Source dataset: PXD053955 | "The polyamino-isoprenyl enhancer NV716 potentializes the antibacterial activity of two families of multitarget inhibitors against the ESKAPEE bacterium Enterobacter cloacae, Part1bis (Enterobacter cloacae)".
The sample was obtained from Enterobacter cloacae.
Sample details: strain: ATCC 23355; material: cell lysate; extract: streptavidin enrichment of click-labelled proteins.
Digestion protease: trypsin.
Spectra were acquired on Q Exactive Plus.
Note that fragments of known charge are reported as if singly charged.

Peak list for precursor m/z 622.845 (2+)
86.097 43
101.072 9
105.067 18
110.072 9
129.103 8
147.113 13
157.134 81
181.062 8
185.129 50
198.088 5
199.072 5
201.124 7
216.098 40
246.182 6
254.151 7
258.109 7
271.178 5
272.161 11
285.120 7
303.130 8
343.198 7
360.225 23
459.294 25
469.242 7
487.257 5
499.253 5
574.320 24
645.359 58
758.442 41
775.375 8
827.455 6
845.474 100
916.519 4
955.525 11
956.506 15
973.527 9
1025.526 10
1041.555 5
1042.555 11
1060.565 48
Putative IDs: {"ALSQSLADVNVK": 0.99}
Elemental formula: C53H93N15O19
Source protein: Bifunctional protein HldE (hldE, A0A7H8UCX4)
Precursor neutral mass: 1243.675 Da
Ions assigned:
147.113 → y1
246.182 → y2
360.225 → y3
459.294 → y4
574.320 → y5
645.359 → y6
758.442 → y7
845.474 → y8
973.527 → y9
1060.565 → y10
185.129 → b2
272.161 → b3
487.257 → b5
129.103 → y1-H2O
343.198 → y3-NH3
955.525 → y9-H2O
956.506 → y9-NH3
1042.555 → y10-H2O
254.151 → b3-H2O
469.242 → b5-H2O
157.134 → a2
198.088 → SQ-H2O internal
201.124 → LS internal
216.098 → SQ internal
285.120 → SQS-H2O internal
303.130 → SQS internal
86.097 → Imm-L/I
101.072 → Imm-Q